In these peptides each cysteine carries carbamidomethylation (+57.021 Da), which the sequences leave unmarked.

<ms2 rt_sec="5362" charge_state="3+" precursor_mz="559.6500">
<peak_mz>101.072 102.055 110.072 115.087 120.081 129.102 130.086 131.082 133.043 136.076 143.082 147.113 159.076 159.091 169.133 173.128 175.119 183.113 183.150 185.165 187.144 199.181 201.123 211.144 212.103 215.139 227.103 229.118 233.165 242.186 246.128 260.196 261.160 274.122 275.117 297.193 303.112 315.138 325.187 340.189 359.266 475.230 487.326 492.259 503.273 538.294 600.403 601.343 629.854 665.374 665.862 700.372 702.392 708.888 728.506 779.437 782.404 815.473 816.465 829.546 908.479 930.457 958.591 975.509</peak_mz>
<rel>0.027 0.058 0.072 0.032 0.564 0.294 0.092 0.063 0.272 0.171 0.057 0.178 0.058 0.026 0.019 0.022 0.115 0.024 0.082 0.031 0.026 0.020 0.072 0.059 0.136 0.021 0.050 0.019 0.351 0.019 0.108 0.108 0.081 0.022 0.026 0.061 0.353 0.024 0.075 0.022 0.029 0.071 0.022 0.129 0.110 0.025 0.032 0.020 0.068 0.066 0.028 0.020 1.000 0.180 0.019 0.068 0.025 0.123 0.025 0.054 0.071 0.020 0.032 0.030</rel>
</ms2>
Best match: LFSAGNEETKLQVLK, 0.90
Mods: none; Chemical formula: C75H125N19O24; Theoretical neutral mass: 1675.9145 Da; Precursor error: +8.2 ppm; Protein's organism: Homo sapiens; Order not shown by the fragments: L1-F2, N6-E7
Peak labels:
120.081 → immonium F
233.165 → a2
129.102 → y1-18
708.888 → y13(2+)
147.113 → y1
260.196 → y2
130.086 → y1-17
261.160 → b2
629.854 → y11(2+)
665.374 → y12(2+)
102.055 → immonium E
829.546 → y7
958.591 → y8
600.403 → y5
359.266 → y3
101.072 → immonium Q
487.326 → y4
601.343 → y10(2+)
700.372 → b13-18(2+)
728.506 → y6
242.186 → y2-18

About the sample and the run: Sample from Homo sapiens. Sample conditions: material: peripheral blood mononuclear cells; treatment: inflammatory stimulation plus dexamethasone; extract: cytoplasmic proteins. Protease used: trypsin. Method used for fragmentation: HCD.